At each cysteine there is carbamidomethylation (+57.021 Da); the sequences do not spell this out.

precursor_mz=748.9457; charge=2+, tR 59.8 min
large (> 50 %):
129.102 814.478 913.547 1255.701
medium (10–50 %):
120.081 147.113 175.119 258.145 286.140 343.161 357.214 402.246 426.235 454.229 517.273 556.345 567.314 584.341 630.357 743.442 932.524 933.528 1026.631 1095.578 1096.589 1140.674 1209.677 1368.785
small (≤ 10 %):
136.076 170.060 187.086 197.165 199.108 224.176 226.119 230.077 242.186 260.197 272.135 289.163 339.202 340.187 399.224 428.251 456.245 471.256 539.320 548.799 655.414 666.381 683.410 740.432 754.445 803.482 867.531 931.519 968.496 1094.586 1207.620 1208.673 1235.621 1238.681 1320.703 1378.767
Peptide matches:
  KLDNLVAILDINR 99%
PTMs: none; Calculated mass: 1495.8722 Da; Share of listed intensity explained: 67%; Protein match: Transketolase (TKT, P29401); Measured neutral mass: 1495.877 Da
Interpreted peaks: y8 (913.547), y7 (814.478), y11 (1255.701), y3 (402.246), y12 (1368.785), y10 (1140.674), y9 (1026.631), y6 (743.442), y5 (630.357), b4-NH3 (454.229), y1 (175.119), b3 (357.214), a5 (556.345), b5-NH3 (567.314), int. LDN (343.161), y4 (517.273), b5 (584.341), b6 (683.410), b10-H2O²⁺ (539.320), a6 (655.414), b2 (242.186), b3-H2O (339.202), b2-H2O (224.176), b7 (754.445), precursor-NH3²⁺ (740.432), int. DN (230.077), b8 (867.531), y2-NH3 (272.135), int. LDNL (456.245), b4 (471.256), y2 (289.163), b3-NH3 (340.187), y11-NH3 (1238.681), b6-NH3 (666.381)

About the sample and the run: The biological material was derived from Homo sapiens. Experimental condition: clinical group: histologically normal; time: adult; material: natural killer cells; extract: basic reversed-phase peptide fractionation; method: basic reversed-phase fractionation, LTQ Orbitrap Elite; fraction: 14. Precursors were fragmented using HCD.